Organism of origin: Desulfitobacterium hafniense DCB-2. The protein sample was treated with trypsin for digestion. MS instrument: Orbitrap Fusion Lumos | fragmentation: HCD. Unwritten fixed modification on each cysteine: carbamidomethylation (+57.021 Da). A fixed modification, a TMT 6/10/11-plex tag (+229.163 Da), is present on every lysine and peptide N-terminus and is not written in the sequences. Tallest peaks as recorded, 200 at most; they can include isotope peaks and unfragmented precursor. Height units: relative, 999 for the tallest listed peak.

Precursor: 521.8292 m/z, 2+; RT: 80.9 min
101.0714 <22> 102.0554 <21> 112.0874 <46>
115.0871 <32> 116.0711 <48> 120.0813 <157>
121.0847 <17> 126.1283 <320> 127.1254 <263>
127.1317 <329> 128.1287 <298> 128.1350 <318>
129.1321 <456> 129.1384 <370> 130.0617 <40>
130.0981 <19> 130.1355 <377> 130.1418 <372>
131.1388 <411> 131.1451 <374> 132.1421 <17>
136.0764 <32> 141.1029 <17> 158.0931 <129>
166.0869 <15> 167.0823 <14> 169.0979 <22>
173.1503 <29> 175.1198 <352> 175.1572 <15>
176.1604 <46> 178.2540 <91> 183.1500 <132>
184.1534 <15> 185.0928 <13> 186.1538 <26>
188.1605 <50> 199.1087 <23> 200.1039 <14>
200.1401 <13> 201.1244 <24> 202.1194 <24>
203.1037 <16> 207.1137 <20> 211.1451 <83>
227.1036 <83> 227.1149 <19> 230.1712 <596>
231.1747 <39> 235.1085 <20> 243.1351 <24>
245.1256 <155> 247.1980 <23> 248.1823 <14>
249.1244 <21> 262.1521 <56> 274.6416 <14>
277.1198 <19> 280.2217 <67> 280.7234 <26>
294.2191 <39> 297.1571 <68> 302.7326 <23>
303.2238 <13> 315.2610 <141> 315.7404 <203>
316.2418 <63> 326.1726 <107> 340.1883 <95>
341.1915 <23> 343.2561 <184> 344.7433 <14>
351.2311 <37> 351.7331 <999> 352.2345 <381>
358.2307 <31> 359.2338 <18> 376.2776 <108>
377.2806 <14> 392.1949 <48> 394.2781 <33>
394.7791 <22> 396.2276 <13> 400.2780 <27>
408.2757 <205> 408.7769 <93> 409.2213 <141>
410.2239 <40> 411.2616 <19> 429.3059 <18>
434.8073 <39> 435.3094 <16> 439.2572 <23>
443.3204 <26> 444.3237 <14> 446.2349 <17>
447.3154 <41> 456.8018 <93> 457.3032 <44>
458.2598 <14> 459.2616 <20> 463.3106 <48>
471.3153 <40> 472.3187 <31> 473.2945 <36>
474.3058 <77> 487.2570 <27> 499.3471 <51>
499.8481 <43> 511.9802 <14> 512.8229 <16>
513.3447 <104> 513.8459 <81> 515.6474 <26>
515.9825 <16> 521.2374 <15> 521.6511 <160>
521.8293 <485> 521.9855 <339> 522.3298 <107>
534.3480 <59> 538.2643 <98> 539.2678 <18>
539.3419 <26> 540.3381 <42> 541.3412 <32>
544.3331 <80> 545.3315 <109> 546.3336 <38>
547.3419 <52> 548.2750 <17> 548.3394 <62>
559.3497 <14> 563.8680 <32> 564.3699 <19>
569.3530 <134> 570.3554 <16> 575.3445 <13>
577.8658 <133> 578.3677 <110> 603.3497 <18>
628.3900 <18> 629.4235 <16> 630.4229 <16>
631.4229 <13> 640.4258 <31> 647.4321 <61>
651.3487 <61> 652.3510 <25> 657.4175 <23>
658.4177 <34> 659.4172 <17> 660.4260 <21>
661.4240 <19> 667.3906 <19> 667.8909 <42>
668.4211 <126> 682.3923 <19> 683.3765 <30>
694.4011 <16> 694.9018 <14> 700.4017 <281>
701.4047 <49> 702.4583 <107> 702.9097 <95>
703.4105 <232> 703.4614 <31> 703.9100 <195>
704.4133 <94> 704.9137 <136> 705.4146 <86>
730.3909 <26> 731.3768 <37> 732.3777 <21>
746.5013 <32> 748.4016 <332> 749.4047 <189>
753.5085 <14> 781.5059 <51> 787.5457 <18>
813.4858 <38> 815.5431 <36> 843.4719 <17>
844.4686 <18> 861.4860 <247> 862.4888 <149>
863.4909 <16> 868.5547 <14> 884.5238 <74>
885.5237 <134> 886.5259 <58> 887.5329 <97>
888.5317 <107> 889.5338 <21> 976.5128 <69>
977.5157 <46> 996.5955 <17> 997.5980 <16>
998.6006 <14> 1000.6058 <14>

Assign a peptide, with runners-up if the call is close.
LPEVISR
Confidence in the match: 90%

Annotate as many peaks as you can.
102.0554 = imm E, 112.0874 = imm R-NH3, 126.1283 = reporter ion, 127.1254 = reporter ion, 127.1317 = reporter ion, 128.1287 = reporter ion, 128.1350 = reporter ion, 129.1321 = reporter ion, 129.1384 = reporter ion, 130.1355 = reporter ion, 130.1418 = reporter ion, 131.1388 = reporter ion, 131.1451 = reporter ion, 132.1421 = reporter ion isotope, 158.0931 = y1-NH3, 175.1198 = y1, 230.1712 = intact tag, 231.1747 = intact tag isotope, 245.1256 = y2-NH3, 262.1521 = y2, 315.2610 = a1, 343.2561 = b1, 474.3058 = y4, 512.8229 = precursor-H2O++, 521.8293 = precursor++, 522.3298 = precursor++ isotope, 569.3530 = b3, 570.3554 = b3 isotope, 603.3497 = y5, 640.4258 = a4, 668.4211 = b4, 682.3923 = y6-H2O, 683.3765 = y6-NH3, 700.4017 = y6, 701.4047 = y6 isotope, 753.5085 = a5, 781.5059 = b5

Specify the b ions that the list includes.
b1, b3, b4 and b5.